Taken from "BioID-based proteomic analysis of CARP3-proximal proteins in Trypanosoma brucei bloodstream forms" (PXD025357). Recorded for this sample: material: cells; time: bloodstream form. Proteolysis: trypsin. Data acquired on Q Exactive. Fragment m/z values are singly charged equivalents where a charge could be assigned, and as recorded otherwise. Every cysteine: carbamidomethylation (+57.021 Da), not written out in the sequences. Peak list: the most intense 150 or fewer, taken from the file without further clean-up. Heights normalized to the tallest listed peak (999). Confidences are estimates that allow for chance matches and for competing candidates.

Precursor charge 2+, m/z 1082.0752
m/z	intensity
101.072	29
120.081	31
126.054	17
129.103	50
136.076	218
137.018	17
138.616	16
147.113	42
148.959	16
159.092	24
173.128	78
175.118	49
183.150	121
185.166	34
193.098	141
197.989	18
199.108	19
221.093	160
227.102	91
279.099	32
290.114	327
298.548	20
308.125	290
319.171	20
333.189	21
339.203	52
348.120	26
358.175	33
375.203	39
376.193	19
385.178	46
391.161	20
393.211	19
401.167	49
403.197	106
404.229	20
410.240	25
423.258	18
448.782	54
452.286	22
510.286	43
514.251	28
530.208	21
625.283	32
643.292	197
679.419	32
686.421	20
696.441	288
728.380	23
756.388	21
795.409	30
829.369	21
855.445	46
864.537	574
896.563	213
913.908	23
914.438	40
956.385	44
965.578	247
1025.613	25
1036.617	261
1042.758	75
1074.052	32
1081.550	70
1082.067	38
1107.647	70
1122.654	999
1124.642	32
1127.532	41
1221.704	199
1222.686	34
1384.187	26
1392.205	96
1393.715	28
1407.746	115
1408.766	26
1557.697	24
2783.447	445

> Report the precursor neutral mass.
2162.136 Da, i.e. (m/z − 1.00728) × 2.

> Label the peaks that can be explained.
159.092 = immonium W, 175.118 = y1, 183.150 = a2, 358.175 = internal NAAT, 401.167 = internal PSTD, 514.251 = b5, 530.208 = internal PSTDE, 625.283 = b6-H2O, 643.292 = b6, 679.419 = y6-NH3, 696.441 = y6, 728.380 = a7, 756.388 = b7, 864.537 = y8, 965.578 = y9, 1036.617 = y10, 1107.647 = y11, 1127.532 = b10, 1221.704 = y12, 1407.746 = y13

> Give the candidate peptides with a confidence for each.
LPSTDELWNAATPAPPTIIR
Estimated confidence: near certain

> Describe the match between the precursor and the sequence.
The deviation from the calculated m/z of 1082.0759 is -0.6 ppm.

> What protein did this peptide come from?
Doublecortin domain-containing protein (Tb03.3K10.150, Q57V69), residues 218 to 237.

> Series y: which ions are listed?
y1, y6, y8, y9, y10, y11, y12 and y13.

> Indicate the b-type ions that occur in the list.
b5, b6, b7 and b10.